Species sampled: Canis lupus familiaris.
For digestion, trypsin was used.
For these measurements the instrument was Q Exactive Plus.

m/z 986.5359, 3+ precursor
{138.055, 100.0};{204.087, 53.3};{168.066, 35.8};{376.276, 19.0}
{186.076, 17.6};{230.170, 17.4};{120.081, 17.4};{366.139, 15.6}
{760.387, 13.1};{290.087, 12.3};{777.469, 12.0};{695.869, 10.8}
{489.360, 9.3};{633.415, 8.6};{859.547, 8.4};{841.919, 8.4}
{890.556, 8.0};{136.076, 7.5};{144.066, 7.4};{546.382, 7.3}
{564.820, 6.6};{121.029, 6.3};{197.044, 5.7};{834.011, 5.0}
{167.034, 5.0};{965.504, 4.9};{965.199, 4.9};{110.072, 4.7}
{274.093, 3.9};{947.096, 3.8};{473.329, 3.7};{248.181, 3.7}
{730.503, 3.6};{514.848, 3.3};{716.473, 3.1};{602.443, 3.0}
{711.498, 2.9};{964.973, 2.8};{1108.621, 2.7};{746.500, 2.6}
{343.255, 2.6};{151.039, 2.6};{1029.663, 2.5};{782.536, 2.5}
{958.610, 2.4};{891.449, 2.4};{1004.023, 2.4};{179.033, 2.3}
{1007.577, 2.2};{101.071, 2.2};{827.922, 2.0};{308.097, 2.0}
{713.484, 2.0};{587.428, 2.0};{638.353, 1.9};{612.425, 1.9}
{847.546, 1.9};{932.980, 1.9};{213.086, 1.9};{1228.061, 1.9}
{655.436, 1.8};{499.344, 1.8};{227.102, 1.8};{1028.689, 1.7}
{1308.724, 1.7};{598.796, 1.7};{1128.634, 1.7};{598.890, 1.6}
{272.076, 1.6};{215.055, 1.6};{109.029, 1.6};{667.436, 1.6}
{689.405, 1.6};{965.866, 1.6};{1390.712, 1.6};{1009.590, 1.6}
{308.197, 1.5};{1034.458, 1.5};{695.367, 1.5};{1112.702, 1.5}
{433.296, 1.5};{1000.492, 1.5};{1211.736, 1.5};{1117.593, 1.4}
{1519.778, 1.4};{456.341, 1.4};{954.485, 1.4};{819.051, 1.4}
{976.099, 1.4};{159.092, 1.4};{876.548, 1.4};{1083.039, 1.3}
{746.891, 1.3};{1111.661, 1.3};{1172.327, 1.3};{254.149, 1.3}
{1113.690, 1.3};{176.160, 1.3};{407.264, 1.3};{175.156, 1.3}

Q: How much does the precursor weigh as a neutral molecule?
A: 2956.586 Da, the result of (m/z minus 1.00728) times 3.

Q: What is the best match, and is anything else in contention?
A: [TMT6plex]-K[TMT6plex]EPAEDFDEYVM[Oxidation]AVEQIIK[TMT6plex]
Estimated confidence: confident

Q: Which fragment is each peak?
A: y(1) = 376.276, y(2) = 489.360, y(3) = 602.443, y(4) = 730.503, y(5) = 859.547, y(6) = 958.610, y(7) = 1029.663, b(1) = 587.428, b(2) = 716.473, b(3)++ = 407.264, b(6) = 1128.634, b(6)++ = 564.820, b(7)++ = 638.353, b(8) = 1390.712, b(8)++ = 695.869, b(9) = 1519.778, b(9)++ = 760.387, b(10)++ = 841.919, b(11)++ = 891.449, b(12)++ = 964.973, b(13)++ = 1000.492, y(4)-NH3 = 713.484, precursor-CH4SO+++ = 965.199, Imm-Q = 101.071, Imm-F = 120.081, Imm-Y = 136.076, tag ion = 230.170

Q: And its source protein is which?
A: Complement C3 (C3, A0A8C0NYP3), residues 1602 to 1620.

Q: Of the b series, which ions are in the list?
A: b1, b2, b3, b6, b7, b8, b9, b10, b11, b12 and b13.

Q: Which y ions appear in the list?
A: y1, y2, y3, y4, y5, y6 and y7.